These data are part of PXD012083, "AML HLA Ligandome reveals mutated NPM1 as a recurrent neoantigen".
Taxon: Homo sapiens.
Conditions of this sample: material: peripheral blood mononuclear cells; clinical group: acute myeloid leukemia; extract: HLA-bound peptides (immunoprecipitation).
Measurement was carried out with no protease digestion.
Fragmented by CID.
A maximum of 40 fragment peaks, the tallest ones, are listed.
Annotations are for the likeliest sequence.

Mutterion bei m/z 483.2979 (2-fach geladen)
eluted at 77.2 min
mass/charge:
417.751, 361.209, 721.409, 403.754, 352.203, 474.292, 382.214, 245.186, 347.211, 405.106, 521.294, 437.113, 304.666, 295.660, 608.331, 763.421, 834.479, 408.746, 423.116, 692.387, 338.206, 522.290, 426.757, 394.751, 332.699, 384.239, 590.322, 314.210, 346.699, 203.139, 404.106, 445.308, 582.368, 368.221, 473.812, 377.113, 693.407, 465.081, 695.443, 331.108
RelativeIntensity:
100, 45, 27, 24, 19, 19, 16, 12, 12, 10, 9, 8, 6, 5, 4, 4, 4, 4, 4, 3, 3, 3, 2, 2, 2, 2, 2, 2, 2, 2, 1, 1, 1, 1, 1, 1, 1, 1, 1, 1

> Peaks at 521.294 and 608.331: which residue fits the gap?
That is a gap of 87.037, so it matches serine (S) (residue mass 87.032).

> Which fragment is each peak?
y2 245.186 | y6 695.443 | b3 384.239 | b4 521.294 | b5 608.331 | b5^2+ 304.666 | b6 721.409 | b6^2+ 361.209 | b7^2+ 417.751 | b5-H2O^2+ 295.660 | b6-H2O^2+ 352.203 | b7-H2O^2+ 408.746 | parent-H2O^2+ 474.292 | internal-SII 314.210

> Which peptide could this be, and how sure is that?
1) NRLHSIIL | 99%